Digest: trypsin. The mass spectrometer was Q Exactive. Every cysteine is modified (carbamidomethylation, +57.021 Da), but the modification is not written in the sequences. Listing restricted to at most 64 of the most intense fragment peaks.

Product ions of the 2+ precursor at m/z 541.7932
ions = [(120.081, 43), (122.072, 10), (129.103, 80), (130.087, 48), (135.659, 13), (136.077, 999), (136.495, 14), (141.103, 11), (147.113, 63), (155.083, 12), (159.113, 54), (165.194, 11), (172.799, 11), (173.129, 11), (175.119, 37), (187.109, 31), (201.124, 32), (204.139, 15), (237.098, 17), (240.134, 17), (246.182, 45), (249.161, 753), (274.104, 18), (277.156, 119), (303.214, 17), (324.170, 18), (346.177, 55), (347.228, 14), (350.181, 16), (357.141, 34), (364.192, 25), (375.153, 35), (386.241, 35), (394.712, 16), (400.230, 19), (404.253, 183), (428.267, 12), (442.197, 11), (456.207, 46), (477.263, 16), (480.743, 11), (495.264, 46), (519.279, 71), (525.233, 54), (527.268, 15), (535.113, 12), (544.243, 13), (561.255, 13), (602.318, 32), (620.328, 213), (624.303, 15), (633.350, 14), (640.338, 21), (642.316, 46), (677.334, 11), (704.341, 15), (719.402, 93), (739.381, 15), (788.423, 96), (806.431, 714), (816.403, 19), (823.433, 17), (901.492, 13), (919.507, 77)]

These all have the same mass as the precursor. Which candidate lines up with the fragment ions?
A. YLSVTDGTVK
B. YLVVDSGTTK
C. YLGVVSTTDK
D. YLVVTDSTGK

YLSVTDGTVK, option A.

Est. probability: 0.99
Peak identities: y1-H2O at 129.103; y1-NH3 at 130.087; imm(Y) at 136.077; y1 at 147.113; int. SV-CO at 159.113; int. LS-CO at 173.129; int. SV at 187.109; int. LS at 201.124; y2 at 246.182; a2 at 249.161; int. TDG at 274.104; b2 at 277.156; b3-H2O at 346.177; y3 at 347.228; b3 at 364.192; int. TDGT at 375.153; y4-H2O at 386.241; y8-H2O^2 at 394.712; y4 at 404.253; y5 at 519.279; y6-H2O at 602.318; y6 at 620.328; y7 at 719.402; y8-H2O at 788.423; y8 at 806.431; y9-H2O at 901.492; y9 at 919.507